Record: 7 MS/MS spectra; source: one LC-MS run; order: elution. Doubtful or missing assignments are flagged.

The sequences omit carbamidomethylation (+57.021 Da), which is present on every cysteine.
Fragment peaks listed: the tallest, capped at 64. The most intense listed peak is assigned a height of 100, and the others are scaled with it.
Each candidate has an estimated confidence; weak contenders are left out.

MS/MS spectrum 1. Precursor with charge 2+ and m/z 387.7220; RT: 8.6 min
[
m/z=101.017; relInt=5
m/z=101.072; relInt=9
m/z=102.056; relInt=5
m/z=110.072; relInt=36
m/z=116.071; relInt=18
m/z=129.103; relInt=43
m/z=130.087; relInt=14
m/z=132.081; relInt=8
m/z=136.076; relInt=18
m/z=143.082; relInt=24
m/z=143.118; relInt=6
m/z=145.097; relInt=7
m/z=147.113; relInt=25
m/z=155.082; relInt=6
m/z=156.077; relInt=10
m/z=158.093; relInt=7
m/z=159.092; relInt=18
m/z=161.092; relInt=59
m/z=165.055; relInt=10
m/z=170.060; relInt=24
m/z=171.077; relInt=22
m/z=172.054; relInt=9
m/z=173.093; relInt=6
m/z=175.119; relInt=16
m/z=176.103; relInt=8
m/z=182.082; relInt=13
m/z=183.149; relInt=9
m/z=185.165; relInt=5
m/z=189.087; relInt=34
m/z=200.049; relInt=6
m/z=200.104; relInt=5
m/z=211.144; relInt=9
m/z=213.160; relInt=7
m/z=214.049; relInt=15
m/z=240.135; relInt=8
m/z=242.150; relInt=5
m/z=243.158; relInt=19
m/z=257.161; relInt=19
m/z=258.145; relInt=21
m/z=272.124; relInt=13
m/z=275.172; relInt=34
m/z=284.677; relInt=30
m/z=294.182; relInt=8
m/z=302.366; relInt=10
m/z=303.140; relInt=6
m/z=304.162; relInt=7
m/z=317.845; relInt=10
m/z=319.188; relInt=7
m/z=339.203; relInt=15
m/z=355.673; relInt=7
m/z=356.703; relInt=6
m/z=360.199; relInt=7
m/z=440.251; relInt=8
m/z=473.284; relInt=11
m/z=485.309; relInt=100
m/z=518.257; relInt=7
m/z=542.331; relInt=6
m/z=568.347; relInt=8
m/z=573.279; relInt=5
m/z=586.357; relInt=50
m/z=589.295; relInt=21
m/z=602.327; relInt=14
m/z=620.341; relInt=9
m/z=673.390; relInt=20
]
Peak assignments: y1 147.113, y2 275.172, y4 485.309, y4^2+ 243.158, y5 586.357, y6 673.390, b2 189.087, y1-H2O 129.103, y1-NH3 130.087, y2-H2O 257.161, y2-NH3 258.145, y5-H2O 568.347, y5-H2O^2+ 284.677, b2-H2O 171.077, b3-H2O 272.124, a2 161.092, internal PI-CO 183.149, internal PI 211.144, internal IQ 242.150, internal PIQ 339.203, internal TPIQ 440.251, imm Q 101.072
Sequence: TSTPIQK (prob. 90%)
Modified residues: none
Precursor error: +1.5 ppm
Explained intensity: 56%

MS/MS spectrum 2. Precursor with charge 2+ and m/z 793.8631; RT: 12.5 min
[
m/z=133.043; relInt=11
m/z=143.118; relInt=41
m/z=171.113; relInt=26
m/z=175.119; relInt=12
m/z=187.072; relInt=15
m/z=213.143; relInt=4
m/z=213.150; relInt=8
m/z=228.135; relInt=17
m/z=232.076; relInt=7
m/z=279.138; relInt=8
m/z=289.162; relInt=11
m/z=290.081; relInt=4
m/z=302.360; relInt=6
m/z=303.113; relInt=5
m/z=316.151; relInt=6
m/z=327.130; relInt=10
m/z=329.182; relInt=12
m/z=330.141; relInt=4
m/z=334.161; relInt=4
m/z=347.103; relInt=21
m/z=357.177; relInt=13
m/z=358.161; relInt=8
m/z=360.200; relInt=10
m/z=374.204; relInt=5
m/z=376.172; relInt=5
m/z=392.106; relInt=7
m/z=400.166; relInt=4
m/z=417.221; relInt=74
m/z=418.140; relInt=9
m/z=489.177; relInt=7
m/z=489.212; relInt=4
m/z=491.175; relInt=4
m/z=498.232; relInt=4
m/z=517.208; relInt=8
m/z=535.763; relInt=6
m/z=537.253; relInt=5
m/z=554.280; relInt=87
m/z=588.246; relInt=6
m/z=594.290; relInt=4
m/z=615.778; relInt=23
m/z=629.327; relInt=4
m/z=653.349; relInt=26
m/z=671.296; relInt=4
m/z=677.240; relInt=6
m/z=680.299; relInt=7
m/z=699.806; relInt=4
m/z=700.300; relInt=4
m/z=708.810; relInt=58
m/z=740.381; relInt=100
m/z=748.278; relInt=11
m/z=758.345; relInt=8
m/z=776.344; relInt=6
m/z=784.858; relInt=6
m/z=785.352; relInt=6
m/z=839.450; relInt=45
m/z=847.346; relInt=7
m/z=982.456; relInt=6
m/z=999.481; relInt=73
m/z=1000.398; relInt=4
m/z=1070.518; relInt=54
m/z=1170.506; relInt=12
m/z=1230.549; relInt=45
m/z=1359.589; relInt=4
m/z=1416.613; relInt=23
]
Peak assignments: -
Sequence: not identified

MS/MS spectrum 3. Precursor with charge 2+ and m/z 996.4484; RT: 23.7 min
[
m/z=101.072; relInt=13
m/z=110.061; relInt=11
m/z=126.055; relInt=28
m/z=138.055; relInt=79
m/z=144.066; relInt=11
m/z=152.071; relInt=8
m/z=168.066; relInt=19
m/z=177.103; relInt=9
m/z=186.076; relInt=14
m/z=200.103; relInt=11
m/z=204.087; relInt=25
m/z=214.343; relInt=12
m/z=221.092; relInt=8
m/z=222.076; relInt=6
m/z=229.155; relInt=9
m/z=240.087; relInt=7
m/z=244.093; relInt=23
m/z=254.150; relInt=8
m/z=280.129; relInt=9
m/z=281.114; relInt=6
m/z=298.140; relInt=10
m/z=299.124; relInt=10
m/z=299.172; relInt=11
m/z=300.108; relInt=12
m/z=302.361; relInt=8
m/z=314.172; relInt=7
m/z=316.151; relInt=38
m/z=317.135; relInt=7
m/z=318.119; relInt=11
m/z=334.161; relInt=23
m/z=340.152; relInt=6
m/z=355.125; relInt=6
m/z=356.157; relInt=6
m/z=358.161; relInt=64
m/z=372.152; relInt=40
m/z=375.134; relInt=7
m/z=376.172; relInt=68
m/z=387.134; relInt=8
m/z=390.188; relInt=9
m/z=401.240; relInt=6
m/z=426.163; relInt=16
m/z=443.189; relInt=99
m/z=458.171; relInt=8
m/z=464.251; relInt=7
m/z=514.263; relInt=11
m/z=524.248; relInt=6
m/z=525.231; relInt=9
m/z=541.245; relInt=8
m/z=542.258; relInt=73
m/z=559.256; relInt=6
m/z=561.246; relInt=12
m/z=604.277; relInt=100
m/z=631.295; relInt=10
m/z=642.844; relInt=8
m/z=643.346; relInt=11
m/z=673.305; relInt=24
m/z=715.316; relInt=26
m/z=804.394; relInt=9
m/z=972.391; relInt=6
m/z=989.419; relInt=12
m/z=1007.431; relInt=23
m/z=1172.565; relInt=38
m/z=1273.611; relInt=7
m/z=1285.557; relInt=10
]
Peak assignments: -
Sequence: unknown

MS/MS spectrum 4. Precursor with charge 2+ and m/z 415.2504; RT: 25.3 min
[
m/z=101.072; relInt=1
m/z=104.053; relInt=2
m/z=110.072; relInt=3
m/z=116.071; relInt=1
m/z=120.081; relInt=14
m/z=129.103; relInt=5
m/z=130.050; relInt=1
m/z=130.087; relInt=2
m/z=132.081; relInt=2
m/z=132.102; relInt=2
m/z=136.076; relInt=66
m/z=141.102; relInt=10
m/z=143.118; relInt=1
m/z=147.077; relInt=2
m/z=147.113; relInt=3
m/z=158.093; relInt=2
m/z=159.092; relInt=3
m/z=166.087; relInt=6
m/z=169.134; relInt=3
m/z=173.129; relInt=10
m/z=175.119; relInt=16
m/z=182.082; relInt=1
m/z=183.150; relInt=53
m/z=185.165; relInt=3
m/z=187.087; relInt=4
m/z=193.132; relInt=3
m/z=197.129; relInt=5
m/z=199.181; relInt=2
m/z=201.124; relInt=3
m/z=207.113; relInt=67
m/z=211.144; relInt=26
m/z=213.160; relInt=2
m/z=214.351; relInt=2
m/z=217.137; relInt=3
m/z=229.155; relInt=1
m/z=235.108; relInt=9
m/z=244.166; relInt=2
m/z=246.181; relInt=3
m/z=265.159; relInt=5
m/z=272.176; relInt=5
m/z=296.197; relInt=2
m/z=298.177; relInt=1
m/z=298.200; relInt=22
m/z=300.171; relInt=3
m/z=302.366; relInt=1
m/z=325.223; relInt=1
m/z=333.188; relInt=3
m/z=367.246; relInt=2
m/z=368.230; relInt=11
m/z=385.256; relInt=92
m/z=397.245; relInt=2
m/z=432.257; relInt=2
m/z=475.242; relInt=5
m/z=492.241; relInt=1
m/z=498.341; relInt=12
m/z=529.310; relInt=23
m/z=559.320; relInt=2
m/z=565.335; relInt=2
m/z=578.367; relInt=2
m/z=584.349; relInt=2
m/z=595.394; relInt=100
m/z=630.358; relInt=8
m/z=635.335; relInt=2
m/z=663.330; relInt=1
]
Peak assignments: y1 175.119, y3 385.256, y4 498.341, y5 595.394, y5^2+ 298.200, b2 235.108, y1-NH3 158.093, y3-H2O 367.246, y3-NH3 368.230, y5-NH3 578.367, a2 207.113, internal PL-CO 183.150, internal PL 211.144, imm Y 136.076
Sequence: AYPLPIR (prob. 70%)

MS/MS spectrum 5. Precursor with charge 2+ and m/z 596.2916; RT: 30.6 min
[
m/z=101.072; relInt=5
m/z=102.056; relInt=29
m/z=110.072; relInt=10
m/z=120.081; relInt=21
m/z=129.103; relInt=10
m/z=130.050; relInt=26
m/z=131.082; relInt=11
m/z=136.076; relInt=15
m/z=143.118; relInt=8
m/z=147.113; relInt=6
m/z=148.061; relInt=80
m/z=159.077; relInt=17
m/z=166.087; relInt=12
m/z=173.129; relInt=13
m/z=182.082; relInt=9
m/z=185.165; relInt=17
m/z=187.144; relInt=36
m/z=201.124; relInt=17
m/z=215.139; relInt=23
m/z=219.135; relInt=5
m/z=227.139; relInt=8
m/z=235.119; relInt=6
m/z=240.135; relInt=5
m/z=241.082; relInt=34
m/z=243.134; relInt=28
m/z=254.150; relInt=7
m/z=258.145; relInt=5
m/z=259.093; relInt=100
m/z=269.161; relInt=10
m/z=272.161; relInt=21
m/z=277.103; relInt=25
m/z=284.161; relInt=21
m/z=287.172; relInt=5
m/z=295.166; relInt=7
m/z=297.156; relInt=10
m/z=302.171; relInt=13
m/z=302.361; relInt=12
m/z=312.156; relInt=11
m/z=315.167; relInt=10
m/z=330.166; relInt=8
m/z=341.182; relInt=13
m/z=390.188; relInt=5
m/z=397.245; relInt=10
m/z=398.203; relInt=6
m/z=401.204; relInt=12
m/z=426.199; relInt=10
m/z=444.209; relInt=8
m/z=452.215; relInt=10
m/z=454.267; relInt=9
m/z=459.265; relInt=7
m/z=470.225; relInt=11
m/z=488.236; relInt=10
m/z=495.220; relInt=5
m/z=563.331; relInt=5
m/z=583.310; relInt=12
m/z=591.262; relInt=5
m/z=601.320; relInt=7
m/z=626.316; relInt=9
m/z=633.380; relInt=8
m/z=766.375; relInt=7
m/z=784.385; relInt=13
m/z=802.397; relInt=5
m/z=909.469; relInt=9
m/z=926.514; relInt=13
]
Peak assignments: y1 148.061, y2 277.103, y3 390.188, y6 591.262, b2 159.077, b3 272.161, b4 401.204, b5 488.236, b6 601.320, b9 802.397, y1-H2O 130.050, y2-H2O 259.093, b3-H2O 254.150, b5-H2O 470.225, b6-H2O 583.310, b9-H2O 784.385, a2 131.082, internal SLG-H2O 240.135, internal SLG 258.145, internal IES-H2O 312.156, internal SLGG 315.167, internal IES 330.166, imm E 102.056
Sequence: SAIESLGGSIEE (prob. 98%)
Modified residues: none
Precursor error: +1.7 ppm
Explained intensity: 47%

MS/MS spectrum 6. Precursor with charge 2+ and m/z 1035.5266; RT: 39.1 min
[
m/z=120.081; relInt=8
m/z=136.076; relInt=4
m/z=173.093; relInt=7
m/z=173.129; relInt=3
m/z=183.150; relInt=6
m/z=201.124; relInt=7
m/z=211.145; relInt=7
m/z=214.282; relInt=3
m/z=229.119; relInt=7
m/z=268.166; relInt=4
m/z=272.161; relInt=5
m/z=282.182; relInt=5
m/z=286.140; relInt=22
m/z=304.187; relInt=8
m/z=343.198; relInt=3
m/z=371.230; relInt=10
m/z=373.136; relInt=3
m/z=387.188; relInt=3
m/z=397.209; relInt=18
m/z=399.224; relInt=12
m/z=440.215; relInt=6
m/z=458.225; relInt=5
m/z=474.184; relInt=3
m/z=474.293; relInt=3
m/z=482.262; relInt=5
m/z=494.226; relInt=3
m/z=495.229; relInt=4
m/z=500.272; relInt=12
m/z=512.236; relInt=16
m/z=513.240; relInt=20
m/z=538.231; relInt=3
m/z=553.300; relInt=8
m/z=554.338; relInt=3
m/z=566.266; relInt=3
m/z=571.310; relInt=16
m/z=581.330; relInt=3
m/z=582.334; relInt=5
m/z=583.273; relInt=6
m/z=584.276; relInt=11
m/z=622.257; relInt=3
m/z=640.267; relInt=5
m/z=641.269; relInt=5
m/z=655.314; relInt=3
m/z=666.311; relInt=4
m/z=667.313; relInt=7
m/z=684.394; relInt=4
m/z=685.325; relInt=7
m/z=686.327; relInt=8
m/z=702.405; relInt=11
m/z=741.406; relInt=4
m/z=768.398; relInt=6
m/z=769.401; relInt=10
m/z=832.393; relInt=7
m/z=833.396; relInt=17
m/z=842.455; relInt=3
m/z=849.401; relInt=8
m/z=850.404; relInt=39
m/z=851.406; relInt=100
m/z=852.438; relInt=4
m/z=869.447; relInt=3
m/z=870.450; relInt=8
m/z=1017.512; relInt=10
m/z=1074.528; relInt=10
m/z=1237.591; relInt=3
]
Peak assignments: -
Sequence: unidentified

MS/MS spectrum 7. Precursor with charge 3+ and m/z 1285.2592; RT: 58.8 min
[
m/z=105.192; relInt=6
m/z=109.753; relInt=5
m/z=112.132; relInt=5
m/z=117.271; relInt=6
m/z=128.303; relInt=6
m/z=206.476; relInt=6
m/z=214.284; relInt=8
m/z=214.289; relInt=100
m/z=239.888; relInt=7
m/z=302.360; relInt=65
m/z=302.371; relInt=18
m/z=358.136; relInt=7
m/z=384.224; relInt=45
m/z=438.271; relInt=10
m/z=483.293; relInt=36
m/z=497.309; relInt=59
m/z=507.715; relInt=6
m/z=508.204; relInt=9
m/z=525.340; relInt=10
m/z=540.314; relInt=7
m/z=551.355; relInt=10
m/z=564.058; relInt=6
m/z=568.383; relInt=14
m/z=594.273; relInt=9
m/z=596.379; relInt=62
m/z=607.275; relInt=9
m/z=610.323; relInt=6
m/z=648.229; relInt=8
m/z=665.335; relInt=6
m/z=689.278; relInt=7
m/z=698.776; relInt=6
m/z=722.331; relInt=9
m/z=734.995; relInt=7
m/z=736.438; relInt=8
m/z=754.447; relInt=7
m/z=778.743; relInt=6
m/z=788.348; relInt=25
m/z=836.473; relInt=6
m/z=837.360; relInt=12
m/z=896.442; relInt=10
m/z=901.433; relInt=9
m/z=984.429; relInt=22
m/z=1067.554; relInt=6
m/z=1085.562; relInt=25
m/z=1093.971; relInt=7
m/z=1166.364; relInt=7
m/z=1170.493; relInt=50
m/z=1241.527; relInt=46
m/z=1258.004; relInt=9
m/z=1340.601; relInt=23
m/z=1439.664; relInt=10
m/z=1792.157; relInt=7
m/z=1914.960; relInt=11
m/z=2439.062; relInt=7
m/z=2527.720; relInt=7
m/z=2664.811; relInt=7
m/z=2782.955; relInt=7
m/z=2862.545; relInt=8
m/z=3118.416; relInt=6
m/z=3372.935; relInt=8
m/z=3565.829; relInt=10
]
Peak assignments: -
Sequence: unidentified

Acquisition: The origin of the sample is Legionella pneumophila. Digest: trypsin. Precursors were fragmented using HCD; instrument: Q Exactive.